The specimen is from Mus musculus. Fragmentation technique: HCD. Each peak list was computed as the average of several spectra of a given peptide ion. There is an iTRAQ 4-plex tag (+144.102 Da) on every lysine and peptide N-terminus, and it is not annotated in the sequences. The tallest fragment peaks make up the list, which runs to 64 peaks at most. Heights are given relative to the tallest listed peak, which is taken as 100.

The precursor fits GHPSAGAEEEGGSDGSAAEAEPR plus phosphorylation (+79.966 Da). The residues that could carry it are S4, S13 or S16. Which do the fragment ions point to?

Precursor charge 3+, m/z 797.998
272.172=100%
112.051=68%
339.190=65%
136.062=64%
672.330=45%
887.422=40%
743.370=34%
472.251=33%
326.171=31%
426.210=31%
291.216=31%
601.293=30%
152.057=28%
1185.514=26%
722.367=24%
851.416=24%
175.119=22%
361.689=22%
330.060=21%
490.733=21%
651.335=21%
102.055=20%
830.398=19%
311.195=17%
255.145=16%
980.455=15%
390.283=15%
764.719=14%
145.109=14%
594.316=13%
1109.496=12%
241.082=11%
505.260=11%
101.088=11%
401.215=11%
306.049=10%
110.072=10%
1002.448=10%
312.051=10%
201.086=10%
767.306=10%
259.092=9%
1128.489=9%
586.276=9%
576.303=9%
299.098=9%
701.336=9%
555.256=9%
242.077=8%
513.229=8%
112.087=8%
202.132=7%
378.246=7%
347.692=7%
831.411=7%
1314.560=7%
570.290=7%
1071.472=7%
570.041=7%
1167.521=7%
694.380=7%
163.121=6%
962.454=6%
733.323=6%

Site: S13. Peptide: GHPSAGAEEEGGS[Phospho]DGSAAEAEPR. S13, not S16, is consistent with y8 at 830.398, y9 at 887.422 and y10 at 1002.448. Fits S13, not S4: b6++ at 326.171, b8++ at 426.210 and b7 at 722.367.

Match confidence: 0.99
Interpreted peaks: 272.172 is y2, 339.190 is b2, 672.330 is y6, 887.422 is y9, 743.370 is y7, 472.251 is y4, 326.171 is b6++, 426.210 is b8++, 601.293 is y5, 1185.514 is y13-H3PO4, 722.367 is b7, 851.416 is b8, 175.119 is y1, 361.689 is b7++, 490.733 is b9++, 651.335 is b6, 102.055 is E immonium, 830.398 is y8, 311.195 is a2, 255.145 is y2-NH3, 980.455 is b9, 145.109 is cleaved tag, 594.316 is b5, 1109.496 is b10, 241.082 is internal EE-H2O, 505.260 is b4-H2O, 401.215 is y3, 110.072 is H immonium, 1002.448 is y10, 201.086 is internal AE, 259.092 is internal EE, 1128.489 is y12-H3PO4, 576.303 is b5-H2O, 555.256 is b10++, 513.229 is internal PSAGAE, 112.087 is R-NH3 immonium, 202.132 is b1, 831.411 is y8 isotope, 1314.560 is y14-H3PO4, 1071.472 is y11-H3PO4, 694.380 is a7, 962.454 is b9-H2O